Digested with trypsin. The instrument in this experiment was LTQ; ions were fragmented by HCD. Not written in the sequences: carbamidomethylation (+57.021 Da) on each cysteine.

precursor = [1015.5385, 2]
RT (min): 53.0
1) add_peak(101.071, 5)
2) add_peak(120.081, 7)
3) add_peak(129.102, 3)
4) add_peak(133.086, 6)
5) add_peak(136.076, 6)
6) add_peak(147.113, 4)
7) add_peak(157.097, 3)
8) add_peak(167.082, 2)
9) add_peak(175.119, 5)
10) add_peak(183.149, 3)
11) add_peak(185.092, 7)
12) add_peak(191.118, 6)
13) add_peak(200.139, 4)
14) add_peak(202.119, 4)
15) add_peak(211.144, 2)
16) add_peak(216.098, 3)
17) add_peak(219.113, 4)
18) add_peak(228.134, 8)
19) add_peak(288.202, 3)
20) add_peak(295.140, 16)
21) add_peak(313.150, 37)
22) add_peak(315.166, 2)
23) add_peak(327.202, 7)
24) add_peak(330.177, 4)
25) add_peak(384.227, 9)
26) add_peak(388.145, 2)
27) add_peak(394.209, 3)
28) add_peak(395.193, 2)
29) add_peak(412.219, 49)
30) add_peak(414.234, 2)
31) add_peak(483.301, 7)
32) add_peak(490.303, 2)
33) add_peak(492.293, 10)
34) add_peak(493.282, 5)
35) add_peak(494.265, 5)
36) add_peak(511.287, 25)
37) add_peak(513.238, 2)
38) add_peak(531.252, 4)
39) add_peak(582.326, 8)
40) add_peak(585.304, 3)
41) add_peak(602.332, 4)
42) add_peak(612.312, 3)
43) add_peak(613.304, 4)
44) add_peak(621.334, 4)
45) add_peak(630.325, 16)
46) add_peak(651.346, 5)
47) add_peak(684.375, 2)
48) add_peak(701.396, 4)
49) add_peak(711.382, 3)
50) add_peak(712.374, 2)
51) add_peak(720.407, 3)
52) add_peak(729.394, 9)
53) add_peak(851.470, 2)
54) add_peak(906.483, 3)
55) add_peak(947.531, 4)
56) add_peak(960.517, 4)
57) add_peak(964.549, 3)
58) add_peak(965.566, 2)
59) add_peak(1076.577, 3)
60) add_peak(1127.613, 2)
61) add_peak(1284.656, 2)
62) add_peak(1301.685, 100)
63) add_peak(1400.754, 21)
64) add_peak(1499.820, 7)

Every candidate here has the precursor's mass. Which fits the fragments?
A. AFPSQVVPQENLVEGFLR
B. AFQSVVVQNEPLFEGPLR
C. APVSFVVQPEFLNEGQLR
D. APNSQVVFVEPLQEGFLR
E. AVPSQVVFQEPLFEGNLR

A, which is AFPSQVVPQENLVEGFLR.

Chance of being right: 0.99
What each peak is:
101.07 → imm. Q
120.08 → imm. F
157.10 → int PS-CO
167.08 → int PS-H2O
175.12 → y1
185.09 → int PS
191.12 → a2
200.14 → int QV-CO
216.10 → int SQ
219.11 → b2
228.13 → int QV
288.20 → y2
295.14 → int PSQ-H2O
313.15 → int PSQ
315.17 → int SQV
327.20 → int QVV
412.22 → int PSQV
414.23 → int SQVV
492.29 → y4
511.29 → int PSQVV
531.25 → b5
602.33 → a6
612.31 → b6-H2O
613.30 → b6-NH3
621.33 → y5
630.33 → b6
651.35 → y11 2+
701.40 → a7
711.38 → b7-H2O
720.41 → y6
729.39 → b7
906.48 → y16 2+
947.53 → y8
1076.58 → y9
1284.66 → y11-NH3
1301.69 → y11
1400.75 → y12
1499.82 → y13